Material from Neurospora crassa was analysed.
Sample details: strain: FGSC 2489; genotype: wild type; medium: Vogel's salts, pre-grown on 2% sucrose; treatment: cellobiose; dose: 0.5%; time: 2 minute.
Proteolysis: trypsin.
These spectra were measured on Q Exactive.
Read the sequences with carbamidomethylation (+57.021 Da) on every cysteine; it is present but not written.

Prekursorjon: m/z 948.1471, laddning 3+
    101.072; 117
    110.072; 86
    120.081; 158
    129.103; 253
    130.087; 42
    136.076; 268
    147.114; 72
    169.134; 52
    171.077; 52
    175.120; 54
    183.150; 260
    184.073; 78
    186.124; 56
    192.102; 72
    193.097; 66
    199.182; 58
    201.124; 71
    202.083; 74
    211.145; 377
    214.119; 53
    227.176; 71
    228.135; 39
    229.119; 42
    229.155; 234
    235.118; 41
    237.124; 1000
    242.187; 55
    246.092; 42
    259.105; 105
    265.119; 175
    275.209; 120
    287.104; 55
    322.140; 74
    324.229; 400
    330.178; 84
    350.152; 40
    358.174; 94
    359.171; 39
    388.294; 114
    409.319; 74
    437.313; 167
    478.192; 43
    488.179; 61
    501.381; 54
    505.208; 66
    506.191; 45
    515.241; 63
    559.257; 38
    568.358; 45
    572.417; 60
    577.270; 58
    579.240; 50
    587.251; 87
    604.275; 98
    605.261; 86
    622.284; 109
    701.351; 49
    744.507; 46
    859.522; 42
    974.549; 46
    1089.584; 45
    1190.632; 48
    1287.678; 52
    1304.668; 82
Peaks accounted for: 147.114 -> y1 +K, 275.209 -> y2 +K, 388.294 -> y3 +I, 501.381 -> y4 +I, 572.417 -> y5 +A, 744.507 -> y7 +TA, 859.522 -> y8 +D, 974.549 -> y9 +D, 1089.584 -> y10 +D, 1190.632 -> y11 +T, 1304.668 -> y12 +N, 265.119 -> b2 +TY, 322.140 -> b3 +G, 622.284 -> b6 +SNV, 129.103 -> y1-H2O, 130.087 -> y1-NH3, 505.208 -> b5-H2O, 506.191 -> b5-NH3, 604.275 -> b6-H2O, 605.261 -> b6-NH3, 237.124 -> a2, 183.150 -> PI-CO internal, 184.073 -> SN-H2O internal, 186.124 -> NV-CO internal, 199.182 -> IL-CO internal, 202.083 -> SN internal, 211.145 -> PI internal, 214.119 -> NV internal, 227.176 -> IL internal, 242.187 -> IK internal, 246.092 -> MN internal, 259.105 -> GSN internal, 324.229 -> PIL internal, 358.174 -> GSNV internal, 437.313 -> PILL internal, 478.192 -> FNTD internal, 568.358 -> PILLM internal, 120.081 -> immonium F, 136.076 -> immonium Y
Putative peptide: TYGSNVPILLMNSFNTDDDTAAIIKK selected as M+1
Probability correct: 60%
Could also be: TYGSNVPILLMN(deam)SFNTDDDTAAIIKK - 25%
Protein match: UTP--glucose-1-phosphate uridylyltransferase (NCU02797, Q7SEL5) | Protein positions: 167-192 | Neutral mass: 2841.419 Da (M+1 peak)